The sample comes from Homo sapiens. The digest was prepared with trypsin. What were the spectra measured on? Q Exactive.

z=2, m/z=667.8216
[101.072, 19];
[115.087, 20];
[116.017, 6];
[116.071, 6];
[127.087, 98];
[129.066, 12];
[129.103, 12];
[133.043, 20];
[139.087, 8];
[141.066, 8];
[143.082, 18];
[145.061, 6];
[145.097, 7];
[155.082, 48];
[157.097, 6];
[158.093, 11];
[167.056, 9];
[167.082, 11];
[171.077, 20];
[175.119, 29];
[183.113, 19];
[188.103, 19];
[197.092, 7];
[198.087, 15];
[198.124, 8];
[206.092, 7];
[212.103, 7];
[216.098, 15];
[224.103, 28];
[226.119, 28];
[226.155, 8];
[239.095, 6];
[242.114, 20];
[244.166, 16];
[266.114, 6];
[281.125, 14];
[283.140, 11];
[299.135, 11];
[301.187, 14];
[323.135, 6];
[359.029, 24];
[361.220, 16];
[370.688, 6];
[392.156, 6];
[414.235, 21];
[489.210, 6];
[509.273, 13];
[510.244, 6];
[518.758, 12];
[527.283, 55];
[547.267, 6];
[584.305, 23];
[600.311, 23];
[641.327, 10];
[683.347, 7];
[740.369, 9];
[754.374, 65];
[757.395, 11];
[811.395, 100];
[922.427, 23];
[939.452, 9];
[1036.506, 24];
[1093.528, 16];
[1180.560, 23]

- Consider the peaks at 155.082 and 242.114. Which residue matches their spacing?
  A difference of 87.032 is observed; it matches serine (S), residue mass 87.032.

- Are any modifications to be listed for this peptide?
  The answer is yes: oxidation on P8, oxidation on P11 and oxidation on P12.

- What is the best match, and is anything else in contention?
  GPSGPQGP(+15.99)GGP(+15.99)P(+15.99)GPK (prob. 90%)

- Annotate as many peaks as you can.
  101.072: imm. Q, 127.087: a2, 129.103: y1-H2O, 143.082: GP(+15.99)-CO internal, 145.061: SG internal, 155.082: b2, 171.077: GP(+15.99) internal, 198.124: PQ-CO internal, 224.103: b3-H2O, 226.119: PQ internal, 226.155: y2-H2O, 242.114: b3, 244.166: y2, 281.125: b4-H2O, 283.140: GPQ internal, 299.135: b4, 301.187: y3, 414.235: y4, 510.244: y11-NH3^2, 518.758: y11^2, 527.283: y5, 547.267: y12^2, 584.305: y6, 641.327: y7, 754.374: y8, 811.395: y9, 922.427: y10-NH3, 939.452: y10, 1036.506: y11, 1093.528: y12, 1180.560: y13

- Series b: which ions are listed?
  b2, b3 and b4.